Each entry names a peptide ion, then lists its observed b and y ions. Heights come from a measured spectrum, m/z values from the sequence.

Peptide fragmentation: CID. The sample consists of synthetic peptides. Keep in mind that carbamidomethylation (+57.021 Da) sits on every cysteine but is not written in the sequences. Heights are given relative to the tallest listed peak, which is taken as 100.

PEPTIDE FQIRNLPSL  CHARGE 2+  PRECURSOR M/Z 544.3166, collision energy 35
219.134	4 = y2
273.163	1 = b4^2+
276.134	13 = b2
316.187	67 = y3
330.185	1 = b5^2+
350.211	1 = y6^2+
386.727	3 = b6^2+
389.218	3 = b3
406.753	1 = y7^2+
429.271	2 = y4
435.253	17 = b7^2+
470.782	3 = y8^2+
478.769	28 = b8^2+
545.319	1 = b4
659.362	3 = b5
699.415	8 = y6
772.446	100 = b6
812.499	20 = y7
869.499	1 = b7
940.557	1 = y8
956.531	2 = b8

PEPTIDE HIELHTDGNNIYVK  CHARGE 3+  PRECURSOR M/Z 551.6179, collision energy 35
190.600	1 = b3^2+
205.126	1 = y3^2+
246.181	16 = y2
247.142	1 = b4^2+
251.150	33 = b2
261.668	1 = y4^2+
315.672	39 = b5^2+
366.195	37 = b6^2+
380.193	24 = b3
404.222	1 = y7^2+
409.245	22 = y3
423.709	41 = b7^2+
452.220	5 = b8^2+
461.735	1 = y8^2+
493.277	23 = b4
509.241	9 = b9^2+
512.259	18 = y9^2+
522.329	5 = y4
566.263	68 = b10^2+
580.788	16 = y10^2+
622.805	100 = b11^2+
630.336	29 = b5
636.372	7 = y5
637.330	64 = y11^2+
701.852	57 = y12^2+
704.336	80 = b12^2+
731.383	7 = b6
750.414	13 = y6
753.870	22 = b13^2+
758.394	75 = y13^2+
807.436	49 = y7
846.410	2 = b7
903.432	1 = b8
922.463	38 = y8
1017.475	1 = b9
1023.511	41 = y9
1131.518	1 = b10
1160.569	1 = y10
1244.602	1 = b11
1273.654	1 = y11
1407.665	1 = b12

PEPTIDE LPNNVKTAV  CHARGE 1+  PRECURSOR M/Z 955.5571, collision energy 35
325.187	1 = b3
418.266	12 = y4
439.230	8 = b4
517.334	3 = y5
538.298	46 = b5
631.377	18 = y6
666.393	46 = b6
745.420	16 = y7
767.441	22 = b7
838.478	100 = b8
842.473	7 = y8

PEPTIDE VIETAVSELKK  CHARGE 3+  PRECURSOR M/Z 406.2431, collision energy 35
147.113	1 = y1
194.650	1 = y3^2+
213.160	10 = b2
259.171	1 = y4^2+
275.208	1 = y2
302.687	1 = y5^2+
342.202	1 = b3
352.221	1 = y6^2+
387.740	1 = y7^2+
388.292	1 = y3
438.263	3 = y8^2+
443.250	1 = b4
502.785	100 = y9^2+
514.287	1 = b5
517.334	1 = y4
535.808	1 = b10^2+
559.327	20 = y10^2+
604.366	2 = y5
613.356	1 = b6
700.388	1 = b7
703.435	1 = y6
774.472	1 = y7
829.430	1 = b8
875.520	1 = y8
942.514	1 = b9